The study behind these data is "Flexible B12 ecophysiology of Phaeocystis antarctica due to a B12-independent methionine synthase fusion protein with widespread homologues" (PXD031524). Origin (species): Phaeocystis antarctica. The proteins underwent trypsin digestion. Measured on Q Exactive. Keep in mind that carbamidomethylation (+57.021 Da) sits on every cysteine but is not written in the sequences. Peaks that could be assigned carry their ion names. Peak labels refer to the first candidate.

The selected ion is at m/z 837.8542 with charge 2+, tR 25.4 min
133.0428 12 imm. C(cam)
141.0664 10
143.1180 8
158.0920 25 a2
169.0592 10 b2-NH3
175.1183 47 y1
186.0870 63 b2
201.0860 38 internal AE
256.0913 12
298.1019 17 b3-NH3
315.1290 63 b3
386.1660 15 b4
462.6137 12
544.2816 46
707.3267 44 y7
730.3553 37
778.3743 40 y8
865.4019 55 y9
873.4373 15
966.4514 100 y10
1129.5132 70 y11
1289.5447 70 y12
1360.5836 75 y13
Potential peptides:
  NAEACYTSAGSSSVDR (prob. 99%)
PTMs: only the fixed ones; Formula: C65H103N21O29S; Theoretical neutral mass: 1673.6951 Da; Share of listed intensity explained: 84%; Backbone bonds with an ion: 9 of 15; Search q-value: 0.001; Observed mass: 1673.694 Da; Stretches of unproven order: N1-A2, G10-D15